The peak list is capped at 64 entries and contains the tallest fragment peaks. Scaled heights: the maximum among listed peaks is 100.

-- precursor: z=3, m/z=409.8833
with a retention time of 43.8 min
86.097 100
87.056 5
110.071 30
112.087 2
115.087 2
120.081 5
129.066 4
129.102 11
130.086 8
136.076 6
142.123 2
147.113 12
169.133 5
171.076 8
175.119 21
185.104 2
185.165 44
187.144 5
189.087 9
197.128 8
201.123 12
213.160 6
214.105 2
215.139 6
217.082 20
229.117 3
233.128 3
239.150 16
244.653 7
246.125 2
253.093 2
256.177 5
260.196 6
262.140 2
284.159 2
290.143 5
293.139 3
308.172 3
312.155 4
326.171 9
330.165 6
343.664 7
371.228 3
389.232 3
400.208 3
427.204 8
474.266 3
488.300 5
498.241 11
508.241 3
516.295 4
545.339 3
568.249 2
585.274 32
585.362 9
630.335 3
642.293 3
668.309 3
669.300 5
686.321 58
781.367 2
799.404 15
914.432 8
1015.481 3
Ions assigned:
86.097 → immonium L/I
686.321 → y6
185.165 → a2
585.274 → y5
110.071 → immonium H
175.119 → y1
217.082 → TD internal
799.404 → y7
201.123 → DI-CO internal
498.241 → y4
189.087 → TS internal
171.076 → TS-H2O internal
427.204 → y3
197.128 → IT-H2O internal
914.432 → y8
343.664 → y6²⁺
330.165 → ITD internal
215.139 → IT internal
213.160 → b2
187.144 → IT-CO internal
669.300 → y6-NH3
290.143 → y2
312.155 → ITD-H2O internal
400.208 → y7²⁺
229.117 → DI internal
668.309 → y6-H2O
1015.481 → y9
508.241 → y9²⁺
293.139 → y5²⁺
112.087 → immonium R-NH3
214.105 → y3²⁺
253.093 → HD internal
568.249 → y5-NH3
Rank 1: VITDITSAHDR [0.99]
PTMs: none
Formula: C51H86N16O19
Intensity explained: 75%
Bonds covered: 9 of 10
From protein: Ras GTPase-activating-like protein IQGAP1,Ras GTPase-activating-like protein IQGAP3,Ras GTPase-activating-like protein IQGAP2 (MEDL_30399, A0A8S3S8P5)
Position in protein: 519-529
Protein's organism: Mytilus edulis
Neutral mass: 1226.628 Da
Residues whose order the peaks leave open: V1-I2

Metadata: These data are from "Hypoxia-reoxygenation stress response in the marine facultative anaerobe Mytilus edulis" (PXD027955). Sample organism: Mytilus edulis. Sample conditions: material: digestive gland mitochondria; extract: phosphoprotein enrichment; treatment: hypoxia-reoxygenation (10 min anoxia, 15 min reoxygenation). The peptides come from proteins digested with trypsin. Instrument: Q Exactive.